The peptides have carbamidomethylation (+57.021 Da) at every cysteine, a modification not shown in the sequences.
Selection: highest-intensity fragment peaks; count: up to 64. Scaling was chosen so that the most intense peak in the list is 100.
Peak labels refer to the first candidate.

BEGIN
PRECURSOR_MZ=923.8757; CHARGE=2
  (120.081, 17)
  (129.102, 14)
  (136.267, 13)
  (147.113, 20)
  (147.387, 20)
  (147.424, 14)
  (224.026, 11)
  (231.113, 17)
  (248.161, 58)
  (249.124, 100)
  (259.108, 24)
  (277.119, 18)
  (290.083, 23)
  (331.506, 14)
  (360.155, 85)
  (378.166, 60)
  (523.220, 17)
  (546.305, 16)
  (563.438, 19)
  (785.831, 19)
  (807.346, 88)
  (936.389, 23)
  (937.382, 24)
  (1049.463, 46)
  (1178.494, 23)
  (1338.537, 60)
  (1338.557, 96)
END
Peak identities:
ion	m/z
Imm-F	120.081
y1-H2O	129.102
y1	147.113
y2	248.161
a2	249.124
b2-H2O	259.108
b2	277.119
internal CE	290.083
b3-H2O	360.155
b3	378.166
y4	523.220
y12++	785.831
y6	807.346
y7	936.389
y8	1049.463
y10	1338.537
Call: EFTMCEIEHFCDTK
Match confidence: almost certain, 99%
Modifications: only the fixed ones
Precursor error: -0.2 ppm
Matched intensity: 72%
Bond coverage: 9 of 13
From protein: Glycine--tRNA ligase (LOC113494610, A0A7E5VKI3)
Protein's organism: Trichoplusia ni
Measured neutral mass: 1845.737 Da
Residues whose order the peaks leave open: E1-F2, C5-E6, H9-F10, C11-D12

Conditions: Species listed for the study: Spodoptera frugiperda and Trichoplusia ni. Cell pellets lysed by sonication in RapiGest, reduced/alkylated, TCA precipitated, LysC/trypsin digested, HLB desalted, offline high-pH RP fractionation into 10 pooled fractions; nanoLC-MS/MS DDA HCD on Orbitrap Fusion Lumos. Conditions of this sample: strain: High Five; material: cells; extract: tryptic peptides, high pH reversed-phase prefractionated; method: MaxQuant Andromeda peak list, HCD FTMS. Digested with trypsin. Peaks come from MaxQuant's processed lists, in which most multiply charged fragments are given as 1+.